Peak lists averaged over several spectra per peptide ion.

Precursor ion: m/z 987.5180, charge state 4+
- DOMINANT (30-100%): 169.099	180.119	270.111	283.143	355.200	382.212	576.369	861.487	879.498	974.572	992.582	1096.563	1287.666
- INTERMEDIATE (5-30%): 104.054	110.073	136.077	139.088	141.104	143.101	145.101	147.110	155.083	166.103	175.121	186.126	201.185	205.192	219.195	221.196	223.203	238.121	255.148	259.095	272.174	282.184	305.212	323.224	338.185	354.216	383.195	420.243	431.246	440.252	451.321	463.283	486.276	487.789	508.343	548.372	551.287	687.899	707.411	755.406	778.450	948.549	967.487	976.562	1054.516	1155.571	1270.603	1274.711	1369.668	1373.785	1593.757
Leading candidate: [+304.2054]-GTLMATLPANVPGDIPAIGFISHVDTSPDC[+57.0215]SGK[+304.2054]
Reliability: 0.99
Modifications: an iTRAQ 8-plex tag on the N-terminus, carbamidomethylation on C30 and an iTRAQ 8-plex tag on K33 | Share of listed intensity explained: 62% | Source protein: Peptidase T (pepT, P29745) | Residues the ladder does not order: G1-T2, P8-N10, P12-I15, P16-I21, S22-H23, P28-D29, C30-S31
Fragment assignments:
M immonium	104.054
H immonium	110.073
internal PGD	270.111
internal LPA	282.184
internal PAN	283.143
tag ion	305.212
internal ISH	338.185
internal PANV	382.212
internal PGDI	383.195
y1+	451.321
b2+	463.283
internal PAIGF	486.276
y2+	508.343
a3+	548.372
internal PGDIPA	551.287
b3+	576.369
b4+	707.411
y4+	755.406
b5+	778.450
b6-H2O+	861.487
b6+	879.498
y6+	967.487
b7-H2O+	974.572
b7+	992.582
y7+	1054.516
y18++	1096.563
y8+	1155.571
y9+	1270.603
b10+	1274.711
y22++	1287.666
y10+	1369.668
b11+	1373.785
y12+	1593.757

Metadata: The analysed material came from Escherichia coli. Note that fragmentation was by HCD.